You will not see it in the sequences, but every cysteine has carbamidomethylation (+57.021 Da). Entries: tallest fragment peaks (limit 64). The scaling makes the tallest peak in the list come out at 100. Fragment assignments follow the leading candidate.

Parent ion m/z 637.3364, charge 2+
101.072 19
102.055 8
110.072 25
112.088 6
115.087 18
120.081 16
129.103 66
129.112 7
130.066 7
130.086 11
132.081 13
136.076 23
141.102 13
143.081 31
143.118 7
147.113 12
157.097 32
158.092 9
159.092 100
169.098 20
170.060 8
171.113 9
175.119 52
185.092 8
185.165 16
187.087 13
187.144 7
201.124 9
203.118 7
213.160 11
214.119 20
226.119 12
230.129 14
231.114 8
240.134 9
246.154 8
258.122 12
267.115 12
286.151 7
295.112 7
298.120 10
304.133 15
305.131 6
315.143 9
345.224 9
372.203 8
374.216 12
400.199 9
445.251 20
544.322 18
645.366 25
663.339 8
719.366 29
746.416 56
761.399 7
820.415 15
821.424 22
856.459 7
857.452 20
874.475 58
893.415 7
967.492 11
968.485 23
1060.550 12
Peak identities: 175.119 -> y(1), 374.216 -> y(3), 445.251 -> y(4), 544.322 -> y(5), 645.366 -> y(6), 746.416 -> y(7), 874.475 -> y(8), 1060.550 -> y(9), 143.081 -> b(2), 214.119 -> b(3), 400.199 -> b(4), 158.092 -> y(1)-NH3, 286.151 -> y(2)-NH3, 856.459 -> y(8)-H2O, 857.452 -> y(8)-NH3, 115.087 -> a(2), 372.203 -> a(4), 143.118 -> int. VA-CO, 171.113 -> int. VA, 201.124 -> int. TV, 230.129 -> int. AW-CO, 258.122 -> int. AW, 315.143 -> int. WQ, 101.072 -> imm Q, 112.088 -> imm R-NH3, 129.112 -> imm R, 159.092 -> imm W
Candidate: AAAWQTTVAAQR - 99%
Modifications: none; Molecular formula: C55H88N18O17; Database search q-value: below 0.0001; Source protein: Metallo-beta-lactamase domain protein (L490_5075, A0ABR4RGN0); Position in protein: 215-226; Species: Bordetella bronchiseptica; Precursor neutral mass: 1272.658 Da
Probable second peptide in the scan: GVM[Oxidation]FTGSTEVAR (2+, m/z 635.81): 157.097 -> b(2), 246.154 -> y(2), 304.133 -> b(3), 345.224 -> y(3), 719.366 -> y(7), 820.415 -> y(8), 967.492 -> y(9)

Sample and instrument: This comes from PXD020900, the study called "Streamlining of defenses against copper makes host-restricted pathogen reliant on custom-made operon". Sample source (organism): Bordetella bronchiseptica. Protease for the digest: trypsin. What were the spectra measured on? Q Exactive.